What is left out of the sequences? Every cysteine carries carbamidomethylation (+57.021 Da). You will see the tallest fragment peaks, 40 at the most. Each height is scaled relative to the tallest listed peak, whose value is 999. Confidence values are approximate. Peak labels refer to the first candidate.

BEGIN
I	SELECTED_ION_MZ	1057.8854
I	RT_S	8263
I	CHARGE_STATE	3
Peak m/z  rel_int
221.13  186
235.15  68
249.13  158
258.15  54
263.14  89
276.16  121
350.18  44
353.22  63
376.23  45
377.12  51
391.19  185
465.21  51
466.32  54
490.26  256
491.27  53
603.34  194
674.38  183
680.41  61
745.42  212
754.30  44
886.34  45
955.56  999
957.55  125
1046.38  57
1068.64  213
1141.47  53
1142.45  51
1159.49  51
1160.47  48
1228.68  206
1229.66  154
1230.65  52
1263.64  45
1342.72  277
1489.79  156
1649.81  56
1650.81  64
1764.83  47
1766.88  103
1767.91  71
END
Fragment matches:
603.34 y5
1766.88 y15
263.14 b2 +VY
1649.81 b15
235.15 a2
1650.81 b15 isotope
Sequences that fit:
1) VYLASLETLDN[+0.9840]GKPFQESYALDLDEVIK - 30%
2) QLFHPEQLITGKEDAANNYARGHYTIGK - 5%
3) something unlisted - 65%
More than one peptide fits the precursor and some of the fragments.

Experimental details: This one is from Homo sapiens. Sample details: strain: HK-2; material: cells; treatment: sodium oxalate. Digested with trypsin. The mass spectrometer used was Q Exactive, with HCD as the fragmentation method.